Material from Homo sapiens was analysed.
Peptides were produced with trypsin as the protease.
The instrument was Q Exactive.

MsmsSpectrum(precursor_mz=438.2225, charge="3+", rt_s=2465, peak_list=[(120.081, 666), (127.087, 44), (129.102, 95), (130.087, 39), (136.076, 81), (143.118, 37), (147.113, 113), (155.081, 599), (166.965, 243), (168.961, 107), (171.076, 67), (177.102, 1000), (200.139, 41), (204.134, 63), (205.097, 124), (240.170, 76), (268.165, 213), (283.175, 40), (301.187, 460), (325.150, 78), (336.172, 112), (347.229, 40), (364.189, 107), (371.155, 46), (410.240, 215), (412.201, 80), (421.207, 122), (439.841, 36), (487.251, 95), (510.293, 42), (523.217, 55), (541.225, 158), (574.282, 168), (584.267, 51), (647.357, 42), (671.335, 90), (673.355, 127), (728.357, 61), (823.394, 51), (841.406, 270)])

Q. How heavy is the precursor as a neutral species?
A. 1311.646 Da, which is the difference m/z − 1.00728 multiplied by 3.

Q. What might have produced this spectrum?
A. GFPGLP(ox)GPSGEPGK, probability 90%

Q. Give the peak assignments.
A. y1 = 147.113; y2 = 204.134; y3 = 301.187; y5 = 487.251; y6 = 574.282; y7 = 671.335; y7^2+ = 336.172; y8 = 728.357; y9 = 841.406; y9^2+ = 421.207; b2 = 205.097; y1-H2O = 129.102; y1-NH3 = 130.087; y3-H2O = 283.175; y9-H2O = 823.394; y9-H2O^2+ = 412.201; a2 = 177.102; int PG-CO = 127.087; int PG = 155.081; int P(ox)G = 171.076; int PGL = 268.165; int PSGE = 371.155; int P(ox)GPSGE = 541.225; imm(F) = 120.081

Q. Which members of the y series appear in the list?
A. y1, y2, y3, y5, y6, y7, y8 and y9.

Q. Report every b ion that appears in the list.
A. b2.

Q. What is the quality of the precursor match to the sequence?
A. The mass error is -0.2 ppm, as the calculated m/z is 438.2226.